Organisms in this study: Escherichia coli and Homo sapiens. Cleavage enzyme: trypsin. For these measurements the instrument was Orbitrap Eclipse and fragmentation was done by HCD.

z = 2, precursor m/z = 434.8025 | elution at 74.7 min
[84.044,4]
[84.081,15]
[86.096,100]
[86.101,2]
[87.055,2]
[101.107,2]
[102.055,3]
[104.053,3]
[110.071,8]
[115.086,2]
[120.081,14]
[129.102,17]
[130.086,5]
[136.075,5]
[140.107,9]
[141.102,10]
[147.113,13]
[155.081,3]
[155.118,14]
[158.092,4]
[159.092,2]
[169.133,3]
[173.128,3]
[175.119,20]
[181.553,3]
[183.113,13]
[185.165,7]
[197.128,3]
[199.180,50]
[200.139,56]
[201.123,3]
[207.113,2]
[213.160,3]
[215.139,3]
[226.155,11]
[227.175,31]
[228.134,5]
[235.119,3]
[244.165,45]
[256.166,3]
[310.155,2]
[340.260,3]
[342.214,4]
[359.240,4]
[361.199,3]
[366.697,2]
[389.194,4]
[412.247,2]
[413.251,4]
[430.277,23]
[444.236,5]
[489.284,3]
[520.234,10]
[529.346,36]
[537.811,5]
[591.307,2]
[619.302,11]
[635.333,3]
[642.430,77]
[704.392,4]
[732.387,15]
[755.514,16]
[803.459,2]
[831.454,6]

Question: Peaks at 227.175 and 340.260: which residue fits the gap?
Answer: The gap equals 113.085 and corresponds to leucine or isoleucine (L/I), which has a residue mass of 113.084.

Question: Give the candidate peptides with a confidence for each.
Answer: ILLVAK(+56.03)R (fairly confident, 90%)

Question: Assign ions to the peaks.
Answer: 175.119 [y1 +R]; 359.240 [y2 +K(+56.03)]; 430.277 [y3 +A]; 529.346 [y4 +V]; 642.430 [y5 +L]; 755.514 [y6 +L]; 227.175 [b2 +IL]; 340.260 [b3 +L]; 158.092 [y1-17]; 342.214 [y2-17]; 413.251 [y3-17]; 199.180 [a2]; 185.165 [LV-28 internal]; 213.160 [LV internal]; 256.166 [AK(+56.03) internal]; 86.096 [immonium L/I]

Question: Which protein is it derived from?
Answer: Vinculin (VCL, P18206, Homo sapiens), residues 763 to 769.

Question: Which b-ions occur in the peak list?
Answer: b2 and b3.

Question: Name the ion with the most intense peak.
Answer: At m/z 86.096: immonium L/I, corresponding to the immonium ion of leucine or isoleucine.